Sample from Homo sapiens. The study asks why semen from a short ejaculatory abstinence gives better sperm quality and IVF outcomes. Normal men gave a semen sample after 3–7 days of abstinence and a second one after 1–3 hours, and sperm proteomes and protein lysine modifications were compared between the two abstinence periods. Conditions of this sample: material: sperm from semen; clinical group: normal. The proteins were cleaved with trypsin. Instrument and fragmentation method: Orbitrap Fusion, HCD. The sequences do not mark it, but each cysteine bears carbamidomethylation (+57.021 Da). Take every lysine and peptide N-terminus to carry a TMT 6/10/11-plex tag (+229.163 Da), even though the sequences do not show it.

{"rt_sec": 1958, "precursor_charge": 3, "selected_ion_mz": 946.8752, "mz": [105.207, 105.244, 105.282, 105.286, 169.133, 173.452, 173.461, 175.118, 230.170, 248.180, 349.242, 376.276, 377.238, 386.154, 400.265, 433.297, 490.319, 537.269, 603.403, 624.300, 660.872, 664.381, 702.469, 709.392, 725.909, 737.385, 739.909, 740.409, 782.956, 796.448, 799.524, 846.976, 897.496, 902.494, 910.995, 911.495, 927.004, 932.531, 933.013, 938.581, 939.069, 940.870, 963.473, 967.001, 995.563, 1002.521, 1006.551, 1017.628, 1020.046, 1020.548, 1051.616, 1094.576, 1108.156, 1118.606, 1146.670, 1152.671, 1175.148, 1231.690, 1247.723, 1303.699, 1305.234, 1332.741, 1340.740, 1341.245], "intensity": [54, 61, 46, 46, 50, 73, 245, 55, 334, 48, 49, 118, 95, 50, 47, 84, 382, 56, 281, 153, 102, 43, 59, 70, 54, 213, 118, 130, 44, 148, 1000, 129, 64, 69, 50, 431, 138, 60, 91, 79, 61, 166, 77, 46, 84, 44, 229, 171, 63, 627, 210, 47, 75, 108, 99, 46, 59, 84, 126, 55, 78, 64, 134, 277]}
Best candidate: FCSLPEKGTLTEAFPVLGGK - 99%
Precursor error: +2.4 ppm; Explained intensity: 70%; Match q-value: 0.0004; Species: Homo sapiens; Observed mass: 2837.604 Da
Peaks accounted for:
intact tag	230.170
a1	349.242
y1	376.276
b1	377.238
y6++	400.265
y2	433.297
y3	490.319
b2	537.269
y4	603.403
b3	624.300
b7++	660.872
y5	702.469
a4	709.392
b4	737.385
b9++	739.909
b9++ isotope	740.409
b10++	796.448
y6	799.524
b11++	846.976
b12-H2O++	902.494
b12++	911.495
p-H2O+++	940.870
b6	963.473
y8	1017.628
b14++	1020.548
y16++	1051.616
y17++	1108.156
b16++	1118.606
y9	1146.670
b17++	1175.148
y19++	1231.690
y10	1247.723
b7-NH3	1303.699